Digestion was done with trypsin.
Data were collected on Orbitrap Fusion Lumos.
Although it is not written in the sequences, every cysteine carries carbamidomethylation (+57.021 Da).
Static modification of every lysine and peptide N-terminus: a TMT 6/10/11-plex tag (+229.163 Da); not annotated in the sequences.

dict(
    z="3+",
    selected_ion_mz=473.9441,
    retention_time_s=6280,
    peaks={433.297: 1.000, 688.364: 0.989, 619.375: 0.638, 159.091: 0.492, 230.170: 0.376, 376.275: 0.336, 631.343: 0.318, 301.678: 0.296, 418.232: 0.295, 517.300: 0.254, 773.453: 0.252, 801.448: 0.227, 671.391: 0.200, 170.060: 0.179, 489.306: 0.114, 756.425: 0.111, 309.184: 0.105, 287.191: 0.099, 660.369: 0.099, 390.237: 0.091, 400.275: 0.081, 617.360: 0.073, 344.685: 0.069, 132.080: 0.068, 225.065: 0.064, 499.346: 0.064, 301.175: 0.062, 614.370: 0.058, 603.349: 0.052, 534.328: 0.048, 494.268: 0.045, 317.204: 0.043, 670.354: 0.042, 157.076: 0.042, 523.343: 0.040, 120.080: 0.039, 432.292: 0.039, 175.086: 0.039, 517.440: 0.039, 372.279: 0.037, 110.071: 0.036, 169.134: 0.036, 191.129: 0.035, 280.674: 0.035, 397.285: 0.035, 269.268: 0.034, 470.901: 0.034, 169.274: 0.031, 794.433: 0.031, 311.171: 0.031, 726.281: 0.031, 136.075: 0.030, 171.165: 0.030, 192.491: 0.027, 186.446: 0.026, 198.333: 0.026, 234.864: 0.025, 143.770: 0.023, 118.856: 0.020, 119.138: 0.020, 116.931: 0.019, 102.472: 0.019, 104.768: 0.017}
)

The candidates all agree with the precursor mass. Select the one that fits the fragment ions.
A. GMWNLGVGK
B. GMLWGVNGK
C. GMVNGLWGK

C, peptide GMVNGLWGK.

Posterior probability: 99%
Assigned peaks:
433.30	y2+
688.36	b5+
619.38	y3+
159.09	Imm-W
230.17	cleaved tag
376.28	y1+
631.34	b4+
301.68	y3-NH3++
418.23	b2+
517.30	b3+
773.45	a6+
801.45	b6+
489.31	a3+
287.19	b1+
660.37	a5+
390.24	a2+
603.35	a4+
670.35	b5-H2O+